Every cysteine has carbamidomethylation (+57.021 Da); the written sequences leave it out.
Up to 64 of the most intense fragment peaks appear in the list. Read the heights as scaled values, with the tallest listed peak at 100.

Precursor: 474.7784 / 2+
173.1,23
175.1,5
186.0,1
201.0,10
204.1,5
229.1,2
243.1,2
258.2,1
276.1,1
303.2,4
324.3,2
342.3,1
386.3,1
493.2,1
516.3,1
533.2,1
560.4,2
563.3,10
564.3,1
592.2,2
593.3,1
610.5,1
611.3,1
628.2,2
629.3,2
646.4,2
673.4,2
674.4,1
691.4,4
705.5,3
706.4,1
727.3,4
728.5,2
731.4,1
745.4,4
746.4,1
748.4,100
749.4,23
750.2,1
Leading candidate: SIGQFLVGK
Confidence: 99%
Mods: none | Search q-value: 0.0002 | Taxon: Bdellovibrio bacteriovorus | Measured neutral mass: 947.542 Da | Residues whose order the peaks leave open: S1-I2, F5-L6, G8-K9
Fragment annotation:
m/z 173.1: a2
m/z 201.0: b2
m/z 204.1: y2
m/z 303.2: y3
m/z 563.3: y5
m/z 564.3: y5+i
m/z 628.2: b6-H2O
m/z 691.4: y6
m/z 727.3: b7-H2O
m/z 745.4: b7
m/z 746.4: b7+i
m/z 748.4: y7
m/z 749.4: y7+i

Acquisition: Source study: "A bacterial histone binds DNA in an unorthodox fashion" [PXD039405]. The sample: organism: Bdellovibrio bacteriovorus; material: cells; extract: sucrose gradient top fraction (soluble cytosolic proteins); method: LTQ Orbitrap Velos, CID, 120 min stepped gradient. Proteins were cut into peptides with trypsin. Spectra were acquired by CID fragmentation. Fragment tolerance: 0.5 m/z.